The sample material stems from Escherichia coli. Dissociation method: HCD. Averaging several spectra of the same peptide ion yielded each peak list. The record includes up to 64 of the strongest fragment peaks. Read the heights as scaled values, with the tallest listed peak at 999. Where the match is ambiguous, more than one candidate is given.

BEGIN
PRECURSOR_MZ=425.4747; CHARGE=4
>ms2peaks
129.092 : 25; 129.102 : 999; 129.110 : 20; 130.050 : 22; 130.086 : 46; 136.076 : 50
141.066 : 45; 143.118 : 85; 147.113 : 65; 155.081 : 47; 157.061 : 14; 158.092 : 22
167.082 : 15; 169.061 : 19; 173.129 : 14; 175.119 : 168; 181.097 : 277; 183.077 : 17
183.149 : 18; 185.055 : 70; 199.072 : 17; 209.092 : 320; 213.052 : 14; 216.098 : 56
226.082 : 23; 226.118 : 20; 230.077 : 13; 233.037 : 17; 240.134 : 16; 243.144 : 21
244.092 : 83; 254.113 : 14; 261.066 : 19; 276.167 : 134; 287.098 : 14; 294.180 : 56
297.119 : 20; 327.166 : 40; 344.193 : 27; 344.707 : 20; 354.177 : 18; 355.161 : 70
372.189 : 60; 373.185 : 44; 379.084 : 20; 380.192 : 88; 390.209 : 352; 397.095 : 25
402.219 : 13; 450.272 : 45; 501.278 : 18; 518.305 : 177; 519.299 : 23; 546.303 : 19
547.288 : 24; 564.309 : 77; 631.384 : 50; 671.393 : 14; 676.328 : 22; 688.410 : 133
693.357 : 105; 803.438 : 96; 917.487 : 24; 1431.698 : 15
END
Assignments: y1 = 175.119 | y2 = 276.167 | y3 = 390.209 | y4 = 518.305 | y5 = 631.384 | y6 = 688.410 | y6++ = 344.707 | y7 = 803.438 | y7++ = 402.219 | y8 = 917.487 | y1-NH3 = 158.092 | y4-NH3 = 501.278 | b2-H2O = 209.092 | b4-H2O = 450.272 | b5-H2O = 564.309 | b6-H2O = 693.357 | internal NT = 216.098 | internal NE-H2O = 226.082 | internal NN[Deamidated] = 230.077 | internal KN = 243.144 | internal NE = 244.092 | internal NN[Deamidated]G = 287.098 | internal KNT = 344.193 | internal KNE-H2O = 354.177 | internal KNE = 372.189 | y4 isotope = 519.299
Possible sequences: {"EPIKNEANN[Deamidated]GLKNTR": 0.99}
Mods: deamidation on N9 | Formula: C70H119N23O26 | Calculated monoisotopic mass: 1697.8697 Da | Share of listed intensity explained: 46% | Bond coverage: 8 of 14 | Source protein: Peptidyl-prolyl cis-trans isomerase B (ppiB, P23869) | Position in protein: 66-80 | Organism: Escherichia coli